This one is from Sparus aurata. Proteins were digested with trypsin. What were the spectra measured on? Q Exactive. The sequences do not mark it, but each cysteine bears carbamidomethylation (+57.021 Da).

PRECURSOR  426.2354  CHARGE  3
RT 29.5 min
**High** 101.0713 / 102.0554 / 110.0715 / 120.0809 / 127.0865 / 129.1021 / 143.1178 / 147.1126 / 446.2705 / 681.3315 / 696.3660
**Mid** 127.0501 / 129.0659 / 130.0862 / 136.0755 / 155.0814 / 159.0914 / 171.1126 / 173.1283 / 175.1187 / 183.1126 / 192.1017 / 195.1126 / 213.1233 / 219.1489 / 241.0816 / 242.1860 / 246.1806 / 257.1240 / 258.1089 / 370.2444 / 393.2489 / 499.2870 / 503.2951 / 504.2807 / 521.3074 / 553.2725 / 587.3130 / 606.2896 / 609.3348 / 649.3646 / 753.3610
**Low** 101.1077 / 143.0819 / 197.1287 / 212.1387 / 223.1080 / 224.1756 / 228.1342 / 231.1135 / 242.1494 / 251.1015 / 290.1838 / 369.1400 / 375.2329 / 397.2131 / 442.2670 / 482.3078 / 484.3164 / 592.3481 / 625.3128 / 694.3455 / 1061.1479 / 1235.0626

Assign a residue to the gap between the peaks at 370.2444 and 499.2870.
gap=129.0426; residue=glutamate (E); residue mass=129.0426

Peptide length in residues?
It has 11 residues.

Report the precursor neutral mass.
First m/z − 1.00728, then × 3: 1275.684 Da.

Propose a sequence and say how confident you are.
#1 KLQEEGAQFVK (very high, 99%)

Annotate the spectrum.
[(101.07, "imm Q"), (101.11, "a1"), (102.06, "imm E"), (120.08, "imm F"), (129.10, "y1-H2O"), (130.09, "y1-NH3"), (147.11, "y1"), (197.13, "y3++"), (224.18, "b2-H2O"), (242.19, "b2"), (246.18, "y2"), (257.12, "int. GAQ"), (258.11, "int. EGA"), (370.24, "b3"), (393.25, "y3"), (499.29, "b4"), (503.30, "y4-H2O"), (504.28, "y4-NH3"), (521.31, "y4"), (592.35, "y5"), (649.36, "y6")]

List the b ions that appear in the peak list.
b2, b3 and b4.